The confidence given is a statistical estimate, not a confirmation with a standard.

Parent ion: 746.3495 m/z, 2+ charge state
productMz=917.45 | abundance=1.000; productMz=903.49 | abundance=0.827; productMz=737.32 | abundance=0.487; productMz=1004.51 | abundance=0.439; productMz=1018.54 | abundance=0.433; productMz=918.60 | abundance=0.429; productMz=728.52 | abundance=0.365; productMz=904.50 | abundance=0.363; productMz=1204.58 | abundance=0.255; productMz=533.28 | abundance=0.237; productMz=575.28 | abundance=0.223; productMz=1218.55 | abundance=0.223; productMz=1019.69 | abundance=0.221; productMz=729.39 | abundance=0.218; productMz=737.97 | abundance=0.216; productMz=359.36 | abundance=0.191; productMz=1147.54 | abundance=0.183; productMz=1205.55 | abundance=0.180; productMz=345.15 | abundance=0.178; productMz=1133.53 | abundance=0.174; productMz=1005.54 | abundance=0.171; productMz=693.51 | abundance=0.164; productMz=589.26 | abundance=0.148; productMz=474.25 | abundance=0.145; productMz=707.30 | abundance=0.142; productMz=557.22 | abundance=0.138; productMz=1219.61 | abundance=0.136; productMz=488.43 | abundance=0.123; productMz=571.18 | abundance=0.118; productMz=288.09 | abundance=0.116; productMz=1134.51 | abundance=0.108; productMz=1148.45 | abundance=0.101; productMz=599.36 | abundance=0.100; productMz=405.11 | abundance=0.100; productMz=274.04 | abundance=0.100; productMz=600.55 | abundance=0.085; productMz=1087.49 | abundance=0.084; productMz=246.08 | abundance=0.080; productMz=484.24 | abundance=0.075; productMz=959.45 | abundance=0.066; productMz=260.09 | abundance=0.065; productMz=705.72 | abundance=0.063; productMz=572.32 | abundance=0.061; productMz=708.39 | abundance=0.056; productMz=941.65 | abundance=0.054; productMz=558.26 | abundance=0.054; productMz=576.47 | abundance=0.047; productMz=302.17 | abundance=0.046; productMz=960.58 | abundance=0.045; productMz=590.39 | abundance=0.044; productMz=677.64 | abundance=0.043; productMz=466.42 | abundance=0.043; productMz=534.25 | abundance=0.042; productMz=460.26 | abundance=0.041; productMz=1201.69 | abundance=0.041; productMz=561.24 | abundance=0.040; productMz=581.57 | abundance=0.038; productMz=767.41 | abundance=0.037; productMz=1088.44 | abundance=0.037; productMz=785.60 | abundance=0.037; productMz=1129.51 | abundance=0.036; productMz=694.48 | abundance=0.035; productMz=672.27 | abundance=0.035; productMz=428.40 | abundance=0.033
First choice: C(+57.02)LAETPLC(+71.04)GATER
How sure: 90%
Mods: carbamidomethylation on C1 and propionamide on C8; Elemental formula: C60H102N18O22S2; Precursor mass error: -0.9 ppm; Intensity explained: 50%; From protein: PDZ domain-containing protein 8 (Pdzd8, B9EJ80); Protein positions: 877-889; Observed mass: 1490.684 Da
Peaks accounted for: 246.08 is a2, 274.04 is b2, 345.15 is b3, 405.11 is y3, 474.25 is b4, 533.28 is y5, 534.25 is y5 13C, 557.22 is b5-H2O, 575.28 is b5, 576.47 is b5 13C, 672.27 is b6, 707.30 is y6, 708.39 is y6 13C, 737.32 is precursor-H2O 2+, 767.41 is b7-H2O, 917.45 is y8, 918.60 is y8 13C, 959.45 is b8, 960.58 is b8 13C, 1018.54 is y9, 1019.69 is y9 13C, 1087.49 is b10, 1088.44 is b10 13C, 1129.51 is y10-H2O, 1147.54 is y10, 1148.45 is y10 13C, 1201.69 is y11-NH3, 1218.55 is y11, 1219.61 is y11 13C

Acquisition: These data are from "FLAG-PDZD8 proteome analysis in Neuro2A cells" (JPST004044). Organism: Mus musculus. Sample conditions: strain: Neuro2A; material: cells; extract: FLAG immunoprecipitate. The protease here was trypsin. The instrument used was LTQ Orbitrap. Fragment m/z values are accurate only to about 0.5.